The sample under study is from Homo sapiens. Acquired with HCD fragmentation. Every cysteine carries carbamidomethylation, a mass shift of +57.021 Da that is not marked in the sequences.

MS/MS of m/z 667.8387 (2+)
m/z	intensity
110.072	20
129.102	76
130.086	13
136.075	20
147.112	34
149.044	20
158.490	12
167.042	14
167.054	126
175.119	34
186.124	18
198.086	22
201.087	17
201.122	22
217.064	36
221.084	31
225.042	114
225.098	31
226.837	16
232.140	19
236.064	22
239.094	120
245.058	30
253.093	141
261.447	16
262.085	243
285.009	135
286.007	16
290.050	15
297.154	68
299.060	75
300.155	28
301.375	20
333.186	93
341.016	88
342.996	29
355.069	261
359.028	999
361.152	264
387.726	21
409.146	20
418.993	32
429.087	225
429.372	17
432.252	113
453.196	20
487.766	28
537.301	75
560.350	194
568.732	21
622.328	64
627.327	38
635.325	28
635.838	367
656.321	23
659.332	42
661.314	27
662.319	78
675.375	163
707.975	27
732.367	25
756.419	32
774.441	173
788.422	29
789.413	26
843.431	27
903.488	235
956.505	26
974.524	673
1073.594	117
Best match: M[Oxidation]NVAEVDKVTGR
Match probability: 0.99
Alternative assignments: none
Precursor mass error: -2.4 ppm; Intensity explained: 48%; Protein's organism: Homo sapiens; Precursor neutral mass: 1333.663 Da; Order taken from the database: M1-N2
Peak assignments: {"175.119": "y(1)", "232.140": "y(2)", "333.186": "y(3)", "432.252": "y(4)", "560.350": "y(5)", "675.375": "y(6)", "774.441": "y(7)", "387.726": "y(7)²⁺", "903.488": "y(8)", "974.524": "y(9)", "487.766": "y(9)²⁺", "1073.594": "y(10)", "537.301": "y(10)²⁺", "262.085": "b(2)", "361.152": "b(3)", "956.505": "y(9)-H2O", "198.086": "b(2)-CH4SO", "245.058": "b(2)-NH3", "297.154": "b(3)-CH4SO", "635.838": "prec-CH4SO²⁺", "659.332": "prec-NH3²⁺", "201.087": "int. AE", "201.122": "int. VT", "300.155": "int. VAE"}